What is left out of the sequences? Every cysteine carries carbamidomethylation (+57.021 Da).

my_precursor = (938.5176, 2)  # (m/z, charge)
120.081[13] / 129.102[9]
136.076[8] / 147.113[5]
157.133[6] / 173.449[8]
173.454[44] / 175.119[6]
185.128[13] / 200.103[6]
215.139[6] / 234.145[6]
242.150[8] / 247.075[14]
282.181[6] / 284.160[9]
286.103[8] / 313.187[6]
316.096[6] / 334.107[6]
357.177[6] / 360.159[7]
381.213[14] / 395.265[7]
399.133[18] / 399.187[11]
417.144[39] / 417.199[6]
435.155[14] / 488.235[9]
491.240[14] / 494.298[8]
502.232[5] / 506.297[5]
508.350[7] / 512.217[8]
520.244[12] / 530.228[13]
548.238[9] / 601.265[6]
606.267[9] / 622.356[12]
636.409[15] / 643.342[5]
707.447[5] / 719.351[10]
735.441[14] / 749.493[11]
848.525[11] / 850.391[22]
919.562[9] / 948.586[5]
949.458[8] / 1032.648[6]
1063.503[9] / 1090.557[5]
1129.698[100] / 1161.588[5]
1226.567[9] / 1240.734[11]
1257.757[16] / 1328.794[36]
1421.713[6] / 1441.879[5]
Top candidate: MDSTIAQPLALLQIFSK
Est. probability: 99%
Elemental formula: C85H142N20O25S; Monoisotopic mass: 1875.0176 Da; Precursor error: +1.6 ppm; Matched intensity: 64%; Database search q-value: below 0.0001
What each peak is: 120.08 -> Imm-F, 129.10 -> y_1-H2O, 147.11 -> y_1, 157.13 -> IA-CO internal, 185.13 -> IA internal, 200.10 -> AQ internal, 215.14 -> TI internal, 234.15 -> y_2, 242.15 -> LQ internal, 247.08 -> b_2, 282.18 -> PLA internal, 313.19 -> IAQ internal, 316.10 -> b_3-H2O, 334.11 -> b_3, 381.21 -> y_3, 395.27 -> PLAL internal, 417.14 -> b_4-H2O, 417.20 -> DSTI internal, 435.16 -> b_4, 494.30 -> y_4, 508.35 -> PLALL internal, 520.24 -> a_5, 530.23 -> b_5-H2O, 548.24 -> b_5, 601.27 -> b_6-H2O, 622.36 -> y_5, 636.41 -> PLALLQ internal, 735.44 -> y_6, 848.53 -> y_7, 919.56 -> y_8, 1032.65 -> y_9, 1129.70 -> y_10, 1240.73 -> y_11-NH3, 1257.76 -> y_11, 1328.79 -> y_12, 1441.88 -> y_13
Probable second peptide in the scan: TGKQEVNSFVALGADAYNVMLDAMNR, charge 3, m/z 938.79; its peaks: 175.12 -> y_1, 491.24 -> y_4, 606.27 -> y_5, 643.34 -> b_6, 719.35 -> y_6, 850.39 -> y_7, 949.46 -> y_8, 1063.50 -> y_9, 1090.56 -> b_10, 1161.59 -> b_11, 1226.57 -> y_10

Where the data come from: The study's record names Sulfurospirillum multivorans and Sulfurospirillum cavolei NBRC 109482. Sample conditions: material: cells; extract: crude extract, short SDS gel cleanup. The peptides come from proteins digested with trypsin. Data were collected with HCD fragmentation on Orbitrap Fusion.